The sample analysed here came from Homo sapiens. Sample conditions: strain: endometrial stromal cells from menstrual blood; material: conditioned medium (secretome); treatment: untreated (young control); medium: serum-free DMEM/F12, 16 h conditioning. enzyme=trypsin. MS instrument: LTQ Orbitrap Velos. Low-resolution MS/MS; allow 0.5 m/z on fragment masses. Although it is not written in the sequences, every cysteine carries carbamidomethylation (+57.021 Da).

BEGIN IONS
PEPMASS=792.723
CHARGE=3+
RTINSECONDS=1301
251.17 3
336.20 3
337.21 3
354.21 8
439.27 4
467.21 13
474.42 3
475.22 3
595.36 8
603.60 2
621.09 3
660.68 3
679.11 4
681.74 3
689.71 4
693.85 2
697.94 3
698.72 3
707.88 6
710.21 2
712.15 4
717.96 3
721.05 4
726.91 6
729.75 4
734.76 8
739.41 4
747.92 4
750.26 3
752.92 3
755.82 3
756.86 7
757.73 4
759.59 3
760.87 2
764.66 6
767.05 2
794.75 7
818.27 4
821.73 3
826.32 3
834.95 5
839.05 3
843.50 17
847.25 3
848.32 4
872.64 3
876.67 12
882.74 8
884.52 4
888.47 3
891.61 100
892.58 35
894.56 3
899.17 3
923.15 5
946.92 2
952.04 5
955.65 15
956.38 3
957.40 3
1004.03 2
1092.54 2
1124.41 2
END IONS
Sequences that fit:
1. SEHLKPPPGNCGFEHSKPTTR | 90%
Molecular formula: C102H158N32O32S
Theoretical neutral mass: 2375.1441 Da
Explained intensity: 39%
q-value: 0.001
From protein: Disintegrin and metalloproteinase domain-containing protein 19 (ADAM19, Q9H013)
Organism: Homo sapiens
Neutral mass: 2375.147 Da
Labelled peaks:
354.21,b3
467.21,b4
474.42,y4
595.36,b5
882.74,y16-H2O++
891.61,y16++
952.04,b17++
955.65,y8 or y17++